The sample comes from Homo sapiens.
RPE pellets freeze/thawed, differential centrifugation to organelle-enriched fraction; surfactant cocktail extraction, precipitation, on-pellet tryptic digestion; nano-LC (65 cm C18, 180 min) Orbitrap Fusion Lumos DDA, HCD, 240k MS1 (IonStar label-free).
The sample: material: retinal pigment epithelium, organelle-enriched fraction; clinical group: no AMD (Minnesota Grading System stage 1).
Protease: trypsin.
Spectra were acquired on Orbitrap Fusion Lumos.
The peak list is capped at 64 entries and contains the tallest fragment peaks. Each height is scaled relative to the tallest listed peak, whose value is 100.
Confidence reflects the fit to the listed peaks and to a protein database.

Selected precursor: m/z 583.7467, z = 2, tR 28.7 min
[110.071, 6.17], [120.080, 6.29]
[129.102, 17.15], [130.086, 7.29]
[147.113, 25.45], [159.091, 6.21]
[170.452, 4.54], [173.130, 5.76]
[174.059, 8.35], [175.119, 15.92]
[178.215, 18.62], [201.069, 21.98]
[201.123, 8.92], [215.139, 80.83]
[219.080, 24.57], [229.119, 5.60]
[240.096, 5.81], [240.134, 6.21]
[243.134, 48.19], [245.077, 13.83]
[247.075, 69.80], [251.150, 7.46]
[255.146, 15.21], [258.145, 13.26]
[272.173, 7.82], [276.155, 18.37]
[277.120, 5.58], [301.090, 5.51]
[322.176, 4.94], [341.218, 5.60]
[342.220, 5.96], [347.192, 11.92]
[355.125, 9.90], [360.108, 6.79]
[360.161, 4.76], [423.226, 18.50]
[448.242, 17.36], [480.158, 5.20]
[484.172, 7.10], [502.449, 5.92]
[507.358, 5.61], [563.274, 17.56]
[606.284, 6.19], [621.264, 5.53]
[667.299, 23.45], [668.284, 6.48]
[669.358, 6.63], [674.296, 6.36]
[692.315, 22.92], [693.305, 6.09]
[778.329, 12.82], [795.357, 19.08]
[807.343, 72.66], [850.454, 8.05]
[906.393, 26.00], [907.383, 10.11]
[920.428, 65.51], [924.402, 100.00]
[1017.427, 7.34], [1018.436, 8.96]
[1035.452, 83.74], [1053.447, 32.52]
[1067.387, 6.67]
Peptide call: MDLDEDTAEK
Match probability: 0.99
Modified residues: none
Elemental formula: C46H75N11O22S
Explained intensity: 46%
Backbone bonds with an ion: 9 of 9
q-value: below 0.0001
Protein match: 3-keto-steroid reductase/17-beta-hydroxysteroid dehydrogenase 7 (HSD17B7, P56937)
Organism: Homo sapiens
Precursor neutral mass: 1165.479 Da
Stretches of unproven order: none
Peak identities: 129.102 is y1-H2O+, 130.086 is y1-NH3+, 147.113 is y1+, 201.123 is DL-CO internal, 219.080 is a2+, 229.119 is DL internal, 245.077 is DE internal, 247.075 is b2+, 258.145 is y2-H2O+, 276.155 is y2+, 347.192 is y3+, 360.108 is DED internal, 360.161 is b3+, 448.242 is y4+, 563.274 is y5+, 674.296 is y6-H2O+, 692.315 is y6+, 807.343 is y7+, 920.428 is y8+, 1017.427 is y9-H2O+, 1018.436 is y9-NH3+, 1035.452 is y9+
Another precursor seems to contribute: LEEQDEFEK (2+), giving 243.134 is b2+, 423.226 is y3+, 667.299 is y5+, 795.357 is y6+, 924.402 is y7+, 1053.447 is y8+